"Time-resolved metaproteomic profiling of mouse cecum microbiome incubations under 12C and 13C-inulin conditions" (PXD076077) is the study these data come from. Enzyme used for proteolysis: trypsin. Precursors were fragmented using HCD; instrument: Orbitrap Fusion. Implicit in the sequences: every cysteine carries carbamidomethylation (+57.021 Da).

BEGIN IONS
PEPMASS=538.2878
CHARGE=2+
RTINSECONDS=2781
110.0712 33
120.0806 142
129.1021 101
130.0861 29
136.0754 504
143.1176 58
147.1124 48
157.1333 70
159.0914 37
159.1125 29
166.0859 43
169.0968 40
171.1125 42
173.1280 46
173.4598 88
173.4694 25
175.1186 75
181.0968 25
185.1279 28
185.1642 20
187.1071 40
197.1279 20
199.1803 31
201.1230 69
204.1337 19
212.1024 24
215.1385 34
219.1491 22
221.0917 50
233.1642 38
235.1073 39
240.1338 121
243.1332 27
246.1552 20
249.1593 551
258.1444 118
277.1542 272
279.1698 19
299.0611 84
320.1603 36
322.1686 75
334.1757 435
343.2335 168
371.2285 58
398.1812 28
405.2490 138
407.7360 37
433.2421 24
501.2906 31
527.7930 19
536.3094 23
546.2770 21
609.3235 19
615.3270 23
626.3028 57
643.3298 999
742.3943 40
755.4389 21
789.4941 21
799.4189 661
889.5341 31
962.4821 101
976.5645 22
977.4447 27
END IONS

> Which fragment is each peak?
y1 +R 175.1186, y2 +A 246.1552, y4 +NW 546.2770, y5 +P 643.3298, y5²⁺ 322.1686, y6 +V 742.3943, y7 +G 799.4189, y8 +Y 962.4821, b2 +LY 277.1542, b3 +G 334.1757, b4 +V 433.2421, y5-NH3 626.3028, a2 249.1593, a4 405.2490, VP internal 197.1279, PN internal 212.1024, YG internal 221.0917, YGV internal 320.1603, PNW internal 398.1812, Y immonium 136.0754, W immonium 159.0914

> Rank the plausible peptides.
LYGVPNWAR (very strong, 99%)

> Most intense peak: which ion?
At m/z 643.3298 the ion is y5, which denotes the last 5 residues (PNWAR), charge 1+.

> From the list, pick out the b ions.
b2, b3 and b4.

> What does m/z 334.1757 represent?
m/z 334.1757 = b3; the first 3 residues (LYG), charge 1+.

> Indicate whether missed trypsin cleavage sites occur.
Zero missed sites.